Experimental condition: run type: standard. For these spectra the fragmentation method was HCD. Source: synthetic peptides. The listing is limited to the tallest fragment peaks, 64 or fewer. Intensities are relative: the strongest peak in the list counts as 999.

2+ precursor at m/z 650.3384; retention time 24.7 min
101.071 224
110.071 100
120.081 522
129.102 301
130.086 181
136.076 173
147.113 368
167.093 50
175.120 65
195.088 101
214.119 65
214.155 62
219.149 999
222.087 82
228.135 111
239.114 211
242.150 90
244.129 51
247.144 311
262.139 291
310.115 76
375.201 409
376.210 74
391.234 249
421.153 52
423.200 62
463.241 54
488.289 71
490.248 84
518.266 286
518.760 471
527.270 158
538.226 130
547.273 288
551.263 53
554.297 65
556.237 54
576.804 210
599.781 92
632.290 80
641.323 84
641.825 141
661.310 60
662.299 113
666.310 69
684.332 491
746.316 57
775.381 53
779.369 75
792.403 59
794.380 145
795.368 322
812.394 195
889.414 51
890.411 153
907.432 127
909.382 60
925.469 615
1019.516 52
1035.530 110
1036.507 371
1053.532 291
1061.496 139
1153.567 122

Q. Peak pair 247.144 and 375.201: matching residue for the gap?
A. The residue matching the gap of 128.057 is glutamine (Q), residue mass 128.059.

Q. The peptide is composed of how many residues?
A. Length: 11 residues.

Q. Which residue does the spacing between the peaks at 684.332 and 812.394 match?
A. A difference of 128.062 is observed; it matches glutamine (Q), residue mass 128.059.

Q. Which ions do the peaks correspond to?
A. y1 +K 147.113, y2 +D 262.139, y4 +DI 490.248, y5 +G 547.273, y6 +H 684.332, y7 +Q 812.394, y8^2 +L 463.241, y9 +Q 1053.532, y9^2 527.270, y10^2 +V 576.804, b2 +FV 247.144, b3 +Q 375.201, b4 +L 488.289, b10 1153.567, y1-H2O 129.102, y1-NH3 130.086, y2-H2O 244.129, y7-H2O 794.380, y7-NH3 795.368, y9-H2O 1035.530, y9-NH3 1036.507, y9-H2O^2 518.266, y9-NH3^2 518.760, b8-H2O 907.432, a2 219.149, precursor-NH3^2 641.825, HG-CO internal 167.093, HG internal 195.088, QL-CO internal 214.155, VQ internal 228.135, QL internal 242.150, HGD internal 310.115, HGDI internal 423.200, immonium Q 101.071, immonium H 110.071, immonium F 120.081

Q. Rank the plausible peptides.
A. FVQLQHGDIDK
How sure: near certain, 99%

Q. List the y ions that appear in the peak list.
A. y1, y2, y4, y5, y6, y7, y8, y9 and y10.

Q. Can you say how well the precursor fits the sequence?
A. Calculated m/z: 650.3382; error: +0.3 ppm.

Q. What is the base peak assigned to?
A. m/z 219.149 is identified as a2, representing the first 2 residues (FV), charge 1+, minus CO.